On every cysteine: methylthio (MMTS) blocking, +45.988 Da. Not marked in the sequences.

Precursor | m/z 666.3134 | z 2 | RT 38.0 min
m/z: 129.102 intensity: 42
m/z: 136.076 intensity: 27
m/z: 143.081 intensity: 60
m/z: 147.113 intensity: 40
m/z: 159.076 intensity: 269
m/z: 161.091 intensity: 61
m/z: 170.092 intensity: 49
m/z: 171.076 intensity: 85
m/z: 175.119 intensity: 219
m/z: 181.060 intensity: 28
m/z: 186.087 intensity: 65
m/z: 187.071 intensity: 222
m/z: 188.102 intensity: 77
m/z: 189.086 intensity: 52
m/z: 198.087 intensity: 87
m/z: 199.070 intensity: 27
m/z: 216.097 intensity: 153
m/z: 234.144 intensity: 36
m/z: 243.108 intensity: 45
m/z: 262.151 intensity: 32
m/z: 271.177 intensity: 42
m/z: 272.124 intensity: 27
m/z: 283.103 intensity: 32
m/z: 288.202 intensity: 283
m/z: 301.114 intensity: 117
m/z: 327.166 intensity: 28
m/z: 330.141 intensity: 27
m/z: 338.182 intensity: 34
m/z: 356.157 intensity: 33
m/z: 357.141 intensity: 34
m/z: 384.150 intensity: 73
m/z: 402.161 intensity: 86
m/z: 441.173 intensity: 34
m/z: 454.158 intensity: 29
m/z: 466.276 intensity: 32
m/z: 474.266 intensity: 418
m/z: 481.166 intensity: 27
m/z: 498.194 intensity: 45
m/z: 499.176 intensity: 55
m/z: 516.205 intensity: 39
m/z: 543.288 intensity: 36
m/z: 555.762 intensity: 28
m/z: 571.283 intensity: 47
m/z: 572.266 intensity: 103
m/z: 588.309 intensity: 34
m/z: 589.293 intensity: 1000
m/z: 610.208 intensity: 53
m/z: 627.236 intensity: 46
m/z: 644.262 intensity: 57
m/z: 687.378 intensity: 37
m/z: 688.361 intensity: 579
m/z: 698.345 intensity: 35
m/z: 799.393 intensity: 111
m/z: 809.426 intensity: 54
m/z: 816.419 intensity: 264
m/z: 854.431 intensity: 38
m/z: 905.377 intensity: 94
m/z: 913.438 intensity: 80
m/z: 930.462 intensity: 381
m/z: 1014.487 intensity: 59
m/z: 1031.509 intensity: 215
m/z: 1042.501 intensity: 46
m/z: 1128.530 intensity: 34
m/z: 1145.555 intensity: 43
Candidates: {"DANTNQVN(+0.98)GEIR": "almost certain"}
Modifications: deamidation on N8
Theoretical neutral mass: 1330.6113 Da
Error: +0.7 ppm
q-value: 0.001
Neutral mass: 1330.612 Da
Fragment ions: y1 (175.12), y2 (288.20), y4 (474.27), y5 (589.29), y6 (688.36), y7 (816.42), y8 (930.46), y9 (1031.51), y10 (1145.56), b2 (187.07), b3 (301.11), b4 (402.16), b5 (516.21), b6 (644.26), y2-NH3 (271.18), y5-H2O (571.28), y5-NH3 (572.27), y7-NH3 (799.39), y8-NH3 (913.44), y9-NH3 (1014.49), y10-NH3 (1128.53), b3-H2O (283.10), b4-H2O (384.15), b5-H2O (498.19), b5-NH3 (499.18), b6-NH3 (627.24), a2 (159.08), int. AN (186.09), int. NT-CO (188.10), int. NT-H2O (198.09), int. NT (216.10), int. NQ (243.11), int. VN(+0.98)G (272.12), int. NTN (330.14)

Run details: The sample was taken from Marchantia polymorpha. Peptides were generated by digestion with trypsin. Acquisition details: instrument Orbitrap Exploris 480, fragmentation HCD.